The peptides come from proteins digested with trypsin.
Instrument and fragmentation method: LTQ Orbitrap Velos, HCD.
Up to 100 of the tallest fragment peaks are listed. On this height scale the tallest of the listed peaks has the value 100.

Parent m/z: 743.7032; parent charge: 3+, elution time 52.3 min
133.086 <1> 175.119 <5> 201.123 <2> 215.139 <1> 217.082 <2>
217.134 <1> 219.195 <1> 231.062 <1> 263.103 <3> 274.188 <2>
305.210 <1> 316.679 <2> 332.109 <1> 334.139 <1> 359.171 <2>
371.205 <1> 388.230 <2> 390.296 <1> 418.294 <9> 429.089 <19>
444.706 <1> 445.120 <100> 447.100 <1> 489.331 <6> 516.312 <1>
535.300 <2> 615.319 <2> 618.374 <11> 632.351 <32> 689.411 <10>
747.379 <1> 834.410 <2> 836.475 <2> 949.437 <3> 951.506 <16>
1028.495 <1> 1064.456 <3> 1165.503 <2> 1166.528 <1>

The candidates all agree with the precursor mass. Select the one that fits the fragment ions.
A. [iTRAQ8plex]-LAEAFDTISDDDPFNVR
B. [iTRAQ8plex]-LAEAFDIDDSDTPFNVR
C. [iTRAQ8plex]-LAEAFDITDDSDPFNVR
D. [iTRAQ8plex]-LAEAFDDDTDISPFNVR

Which one? C, [iTRAQ8plex]-LAEAFDITDDSDPFNVR.

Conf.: 0.99
Matched peaks: 175.119 (y_1), 274.188 (y_2), 388.230 (y_3), 535.300 (y_4), 632.351 (y_5), 316.679 (y_5(2+)), 747.379 (y_6), 834.410 (y_7), 949.437 (y_8), 1064.456 (y_9), 1165.503 (y_10), 418.294 (b_1), 489.331 (b_2), 618.374 (b_3), 689.411 (b_4), 836.475 (b_5), 951.506 (b_6), 371.205 (y_3-NH3), 615.319 (y_5-NH3), 390.296 (a_1), 215.139 (int(IT)), 217.082 (int(TD)), 231.062 (int(DD)), 263.103 (int(FD)), 332.109 (int(TDD)), 334.139 (int(AFD)), 359.171 (int(PFN)), 305.210 (whole tag)